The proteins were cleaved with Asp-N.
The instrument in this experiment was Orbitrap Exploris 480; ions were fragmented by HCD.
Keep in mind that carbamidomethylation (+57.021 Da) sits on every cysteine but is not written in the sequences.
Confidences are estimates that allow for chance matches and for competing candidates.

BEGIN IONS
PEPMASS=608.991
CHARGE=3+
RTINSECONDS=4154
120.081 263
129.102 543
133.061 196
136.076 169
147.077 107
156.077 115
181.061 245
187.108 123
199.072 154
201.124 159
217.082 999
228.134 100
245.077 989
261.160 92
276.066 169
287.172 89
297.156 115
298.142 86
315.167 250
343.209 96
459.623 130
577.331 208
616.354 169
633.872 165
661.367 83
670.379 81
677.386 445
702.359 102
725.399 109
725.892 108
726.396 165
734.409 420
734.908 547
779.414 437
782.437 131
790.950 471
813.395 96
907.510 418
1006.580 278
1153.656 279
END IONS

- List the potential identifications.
  DELNSLFVKYNRKAQ - 99%

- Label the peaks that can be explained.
  217.082 a2; 245.077 b2; 734.908 y12 2+ iso1; 790.950 y13 2+; 677.386 y11 2+; 779.414 y6; 734.409 y12 2+; 907.510 y7; 1153.656 y9; 1006.580 y8; 120.081 imm. F; 315.167 internal LNS; 577.331 y9 2+; 136.076 imm. Y; 616.354 y5; 633.872 y10 2+; 726.396 y12-NH3 2+ iso1; 201.124 internal SL; 782.437 y13-NH3 2+; 297.156 internal LNS-H2O; 725.399 y12-H2O 2+; 725.892 y12-NH3 2+; 147.077 y1; 228.134 internal LN; 261.160 internal LF